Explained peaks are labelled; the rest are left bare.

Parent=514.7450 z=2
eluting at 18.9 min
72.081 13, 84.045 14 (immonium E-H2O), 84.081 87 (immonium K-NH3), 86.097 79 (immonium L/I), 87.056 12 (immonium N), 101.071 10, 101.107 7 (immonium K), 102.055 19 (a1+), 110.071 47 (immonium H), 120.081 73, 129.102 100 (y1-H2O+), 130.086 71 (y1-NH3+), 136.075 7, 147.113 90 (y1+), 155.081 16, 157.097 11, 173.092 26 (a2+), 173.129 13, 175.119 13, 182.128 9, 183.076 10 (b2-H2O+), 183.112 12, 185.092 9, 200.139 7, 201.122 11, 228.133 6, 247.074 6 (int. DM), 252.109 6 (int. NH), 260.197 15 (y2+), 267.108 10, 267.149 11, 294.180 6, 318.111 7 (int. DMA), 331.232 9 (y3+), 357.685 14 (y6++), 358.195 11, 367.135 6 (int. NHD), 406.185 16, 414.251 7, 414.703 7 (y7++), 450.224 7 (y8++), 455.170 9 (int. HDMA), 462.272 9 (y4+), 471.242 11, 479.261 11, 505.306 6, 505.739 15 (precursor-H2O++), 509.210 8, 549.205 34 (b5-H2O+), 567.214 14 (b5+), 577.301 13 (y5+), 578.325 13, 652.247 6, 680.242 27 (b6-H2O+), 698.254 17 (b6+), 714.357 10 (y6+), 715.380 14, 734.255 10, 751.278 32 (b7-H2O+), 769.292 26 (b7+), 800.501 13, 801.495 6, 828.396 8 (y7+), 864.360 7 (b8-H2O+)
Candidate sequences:
- EANHDMALK | very strong
Formula: C42H69N13O15S; Theoretical neutral mass: 1027.4757 Da; Mass error: -0.2 ppm; Intensity explained: 70%; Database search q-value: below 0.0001; Residues the ladder does not order: none

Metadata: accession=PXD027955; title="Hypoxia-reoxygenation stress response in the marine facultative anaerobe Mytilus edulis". Sample organism: Mytilus edulis. Proteins were cut into peptides with trypsin. Recorded on Q Exactive.